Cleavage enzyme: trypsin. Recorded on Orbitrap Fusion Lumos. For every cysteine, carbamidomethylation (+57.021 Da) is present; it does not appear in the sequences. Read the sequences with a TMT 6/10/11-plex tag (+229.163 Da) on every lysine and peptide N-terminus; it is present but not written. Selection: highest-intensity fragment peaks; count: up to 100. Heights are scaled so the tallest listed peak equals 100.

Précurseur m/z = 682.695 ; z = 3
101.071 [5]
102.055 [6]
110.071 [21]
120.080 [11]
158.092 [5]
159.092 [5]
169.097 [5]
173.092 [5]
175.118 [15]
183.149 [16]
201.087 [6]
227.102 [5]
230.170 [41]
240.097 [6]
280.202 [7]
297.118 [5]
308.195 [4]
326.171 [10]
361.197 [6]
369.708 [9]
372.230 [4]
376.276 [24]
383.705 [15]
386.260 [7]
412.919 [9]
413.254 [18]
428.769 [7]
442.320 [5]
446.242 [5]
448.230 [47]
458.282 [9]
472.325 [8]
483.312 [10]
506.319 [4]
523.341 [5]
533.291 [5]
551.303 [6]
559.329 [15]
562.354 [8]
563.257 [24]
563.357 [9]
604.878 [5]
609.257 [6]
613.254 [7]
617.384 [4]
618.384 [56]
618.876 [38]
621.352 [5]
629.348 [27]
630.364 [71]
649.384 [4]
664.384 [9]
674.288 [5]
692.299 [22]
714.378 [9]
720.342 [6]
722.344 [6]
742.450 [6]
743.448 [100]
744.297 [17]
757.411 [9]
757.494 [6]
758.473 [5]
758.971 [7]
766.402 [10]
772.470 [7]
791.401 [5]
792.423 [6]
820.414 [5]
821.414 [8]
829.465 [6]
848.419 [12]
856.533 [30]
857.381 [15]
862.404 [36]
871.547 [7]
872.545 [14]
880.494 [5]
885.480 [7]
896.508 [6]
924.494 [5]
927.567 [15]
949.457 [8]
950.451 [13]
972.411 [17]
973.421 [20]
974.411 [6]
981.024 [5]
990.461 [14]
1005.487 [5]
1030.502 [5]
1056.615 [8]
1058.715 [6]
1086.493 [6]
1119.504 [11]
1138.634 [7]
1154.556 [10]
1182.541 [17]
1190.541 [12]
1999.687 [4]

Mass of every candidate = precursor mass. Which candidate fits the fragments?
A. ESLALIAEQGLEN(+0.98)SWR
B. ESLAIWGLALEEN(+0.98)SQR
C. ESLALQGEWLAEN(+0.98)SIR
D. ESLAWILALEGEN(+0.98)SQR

Answer: A (ESLALIAEQGLEN(+0.98)SWR). b and y ions matched: 16 for A, 5 for B, 5 for C and 4 for D.

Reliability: high
Assigned peaks:
- 175.118: y1+
- 361.197: y2+
- 448.230: y3+
- 563.257: y4+
- 692.299: y5+
- 862.404: y7+
- 990.461: y8+
- 1119.504: y9+
- 1190.541: y10+
- 446.242: b2+
- 559.329: b3+
- 630.364: b4+
- 743.448: b5+
- 856.533: b6+
- 927.567: b7+
- 1056.615: b8+
- 158.092: y1-NH3+
- 674.288: y5-H2O+
- 101.071: imm(Q)
- 102.055: imm(E)
- 159.092: imm(W)
- 230.170: tag ion